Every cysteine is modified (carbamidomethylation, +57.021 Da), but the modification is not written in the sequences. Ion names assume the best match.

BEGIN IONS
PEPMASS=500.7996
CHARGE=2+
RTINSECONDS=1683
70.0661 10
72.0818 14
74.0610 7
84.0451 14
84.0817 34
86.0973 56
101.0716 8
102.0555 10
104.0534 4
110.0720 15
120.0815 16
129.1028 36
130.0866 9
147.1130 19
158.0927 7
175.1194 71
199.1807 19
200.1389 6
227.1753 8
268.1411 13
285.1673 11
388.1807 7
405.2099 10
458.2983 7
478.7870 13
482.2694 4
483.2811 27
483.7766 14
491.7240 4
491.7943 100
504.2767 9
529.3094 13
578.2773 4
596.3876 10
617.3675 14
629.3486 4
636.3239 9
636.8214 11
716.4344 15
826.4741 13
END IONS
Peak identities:
175.1194 y_1 +R
405.2099 y_3 +TE
504.2767 y_4 +V
617.3675 y_5 +L
716.4344 y_6 +V
285.1673 b_2 +QR
596.3876 b_5 +VLV
826.4741 b_7 +TE
158.0927 y_1-NH3
388.1807 y_3-NH3
268.1411 b_2-NH3
101.0716 a_1
491.7943 parent-H2O++
72.0818 immonium V
74.0610 immonium T
84.0451 immonium E-H2O
86.0973 immonium L/I
102.0555 immonium E
Best candidate: QRVLVTER
P(correct): 99%
PTMs: none
Monoisotopic mass: 999.5825 Da
Matched intensity: 57%
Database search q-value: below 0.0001
From protein: Haptoglobin (Hp, Q61646)
Measured neutral mass: 999.585 Da
Order not fixed by the main ion series: Q1-R2, T6-E7

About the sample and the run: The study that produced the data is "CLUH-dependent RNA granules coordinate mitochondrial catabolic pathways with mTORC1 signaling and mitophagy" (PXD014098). The sample under study is from Mus musculus. Sample conditions: material: primary hepatocytes; genotype: liver-specific Cluh knockout. The peptides result from digestion with trypsin. Acquired on Q Exactive with HCD.